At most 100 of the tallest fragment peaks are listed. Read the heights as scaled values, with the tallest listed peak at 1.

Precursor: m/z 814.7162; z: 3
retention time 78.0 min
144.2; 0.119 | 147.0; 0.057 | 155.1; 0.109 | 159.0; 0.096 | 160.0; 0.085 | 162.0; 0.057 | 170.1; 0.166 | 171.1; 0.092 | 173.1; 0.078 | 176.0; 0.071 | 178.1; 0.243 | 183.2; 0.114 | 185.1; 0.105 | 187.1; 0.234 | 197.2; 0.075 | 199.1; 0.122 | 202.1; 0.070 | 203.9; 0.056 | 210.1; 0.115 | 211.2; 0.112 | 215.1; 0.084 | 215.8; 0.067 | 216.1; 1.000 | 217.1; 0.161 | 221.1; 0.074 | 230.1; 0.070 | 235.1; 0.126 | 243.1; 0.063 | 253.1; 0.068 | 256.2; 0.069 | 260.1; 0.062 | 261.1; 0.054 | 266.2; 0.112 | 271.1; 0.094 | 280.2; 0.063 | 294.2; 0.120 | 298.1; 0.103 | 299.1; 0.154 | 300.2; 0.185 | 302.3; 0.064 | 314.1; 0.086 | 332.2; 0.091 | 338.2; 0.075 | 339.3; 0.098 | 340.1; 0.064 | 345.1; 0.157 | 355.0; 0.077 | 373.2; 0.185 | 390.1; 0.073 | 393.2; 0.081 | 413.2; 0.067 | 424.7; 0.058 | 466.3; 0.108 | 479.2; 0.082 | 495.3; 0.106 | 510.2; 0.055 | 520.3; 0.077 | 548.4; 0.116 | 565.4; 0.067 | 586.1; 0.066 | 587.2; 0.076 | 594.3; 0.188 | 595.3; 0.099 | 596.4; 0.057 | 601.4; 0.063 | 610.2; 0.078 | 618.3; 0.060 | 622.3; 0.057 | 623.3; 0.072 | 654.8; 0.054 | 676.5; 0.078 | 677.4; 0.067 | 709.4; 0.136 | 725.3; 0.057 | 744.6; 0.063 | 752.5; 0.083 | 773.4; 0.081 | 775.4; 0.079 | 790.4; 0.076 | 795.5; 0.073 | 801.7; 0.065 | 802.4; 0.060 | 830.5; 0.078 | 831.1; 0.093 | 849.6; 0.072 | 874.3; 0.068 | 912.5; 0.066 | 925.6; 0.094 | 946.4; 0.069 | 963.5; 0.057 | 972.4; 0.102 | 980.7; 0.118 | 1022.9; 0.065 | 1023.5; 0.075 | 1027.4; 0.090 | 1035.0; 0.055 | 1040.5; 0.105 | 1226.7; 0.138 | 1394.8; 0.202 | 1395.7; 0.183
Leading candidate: WEPLSIH[Carbamidomethyl]QPAWDSEDVSNFK (confidence 60%) or [Carbamidomethyl]-WEPLSIHQPAWDSEDVSNFK (confidence 10%) or another sequence or form (confidence 30%)
The doubt is over which residue is modified.
Assignments, taking the likeliest candidate: 147.0 -> y1; 294.2 -> y2; 495.3 -> y4; 594.3 -> y5; 709.4 -> y6; 925.6 -> y8; 1040.5 -> y9; 1226.7 -> y10; 1394.8 -> y12; 413.2 -> b3; 1023.5 -> y9-NH3; 298.1 -> b2-H2O or y5++; 159.0 -> imm W; 1395.7 -> y12 isotope

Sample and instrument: Proteins were digested with trypsin. The experiment used HCD for fragmentation. Fragment masses are of low resolution, good to about 0.5 m/z.